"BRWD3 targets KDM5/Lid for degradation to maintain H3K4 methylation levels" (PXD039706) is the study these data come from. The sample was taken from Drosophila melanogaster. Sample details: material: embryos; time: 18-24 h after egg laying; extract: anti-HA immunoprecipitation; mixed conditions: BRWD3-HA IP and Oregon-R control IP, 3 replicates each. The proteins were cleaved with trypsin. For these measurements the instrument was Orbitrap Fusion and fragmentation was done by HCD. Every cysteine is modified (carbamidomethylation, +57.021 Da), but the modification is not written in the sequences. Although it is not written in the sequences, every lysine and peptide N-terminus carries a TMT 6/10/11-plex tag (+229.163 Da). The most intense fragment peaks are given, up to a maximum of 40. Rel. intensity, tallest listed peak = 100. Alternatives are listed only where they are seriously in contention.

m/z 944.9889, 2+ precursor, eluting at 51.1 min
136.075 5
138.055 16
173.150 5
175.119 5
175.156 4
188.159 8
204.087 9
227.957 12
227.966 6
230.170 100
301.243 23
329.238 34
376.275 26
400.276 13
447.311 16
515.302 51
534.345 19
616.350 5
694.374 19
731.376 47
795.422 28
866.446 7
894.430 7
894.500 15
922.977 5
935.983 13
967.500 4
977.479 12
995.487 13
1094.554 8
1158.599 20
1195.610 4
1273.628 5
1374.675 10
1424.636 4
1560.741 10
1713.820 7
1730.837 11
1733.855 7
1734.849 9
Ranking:
1. VADTDYTVTCSAK - 0.99
Error: -1.1 ppm
Backbone bonds with an ion: 11 of 12
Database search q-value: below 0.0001
Ion assignments: 136.075 [imm Y], 230.170 [whole tag], 301.243 [a1], 329.238 [b1], 376.275 [y1], 400.276 [b2], 447.311 [y2], 515.302 [b3], 534.345 [y3], 616.350 [b4], 694.374 [y4], 731.376 [b5], 795.422 [y5], 935.983 [precursor-H2O^2], 977.479 [b7-H2O], 995.487 [b7], 1094.554 [b8], 1158.599 [y8], 1195.610 [b9], 1273.628 [y9], 1374.675 [y10], 1560.741 [y12]